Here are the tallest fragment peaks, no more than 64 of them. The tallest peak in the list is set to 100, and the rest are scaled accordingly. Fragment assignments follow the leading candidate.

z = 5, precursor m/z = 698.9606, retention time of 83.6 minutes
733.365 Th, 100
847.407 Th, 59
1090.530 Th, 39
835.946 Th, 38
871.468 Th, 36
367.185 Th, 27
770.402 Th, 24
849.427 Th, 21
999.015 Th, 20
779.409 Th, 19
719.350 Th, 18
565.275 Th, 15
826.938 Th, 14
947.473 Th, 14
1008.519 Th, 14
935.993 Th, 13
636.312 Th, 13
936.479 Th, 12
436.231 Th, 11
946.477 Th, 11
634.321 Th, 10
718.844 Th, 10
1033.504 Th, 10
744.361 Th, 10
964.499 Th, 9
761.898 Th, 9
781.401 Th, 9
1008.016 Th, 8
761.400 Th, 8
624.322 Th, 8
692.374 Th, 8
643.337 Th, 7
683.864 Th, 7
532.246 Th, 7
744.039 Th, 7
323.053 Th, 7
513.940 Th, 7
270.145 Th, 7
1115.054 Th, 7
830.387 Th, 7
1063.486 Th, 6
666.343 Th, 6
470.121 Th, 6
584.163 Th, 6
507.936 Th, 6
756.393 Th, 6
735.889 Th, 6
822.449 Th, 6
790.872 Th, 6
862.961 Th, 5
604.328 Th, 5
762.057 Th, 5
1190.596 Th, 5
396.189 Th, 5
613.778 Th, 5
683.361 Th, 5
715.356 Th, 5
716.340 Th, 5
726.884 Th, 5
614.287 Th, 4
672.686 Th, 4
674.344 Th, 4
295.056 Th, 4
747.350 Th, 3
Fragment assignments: 436.231 -> y3, 565.275 -> y4, 636.312 -> y5, 733.365 -> y6, 367.185 -> y6++, 847.407 -> y7, 946.477 -> y8, 1033.504 -> y9, 1090.530 -> y10, 692.374 -> b13++, 735.889 -> b14++, 779.409 -> b15++, 835.946 -> b16++, 871.468 -> b17++, 935.993 -> b18++, 964.499 -> b19++, 643.337 -> b19+++, 1008.016 -> b20++, 715.356 -> y6-H2O, 716.340 -> y6-NH3, 830.387 -> y7-NH3, 634.321 -> b12-NH3++, 683.864 -> b13-NH3++, 726.884 -> b14-H2O++, 770.402 -> b15-H2O++, 826.938 -> b16-H2O++, 862.961 -> b17-NH3++, 999.015 -> b20-H2O++, 1008.519 -> b20++ iso1
Possible sequences:
* KLKTEQGGAHFSVSSLAEGSVTSVGSVNPAENFR 90%
Modifications: none | Mass error: +5.1 ppm | Explained intensity: 68% | Protein match: X-ray repair cross-complementing protein 5 (XRCC5, P13010) | Protein positions: 566-599 | Taxon: Homo sapiens

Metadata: The sample was prepared from Homo sapiens. Recorded for this sample: treatment: SP1 motif DNA; method: label-free; reduction/alkylation: TCEP and MMTS. The proteins underwent trypsin digestion. Precursor fragmentation: HCD.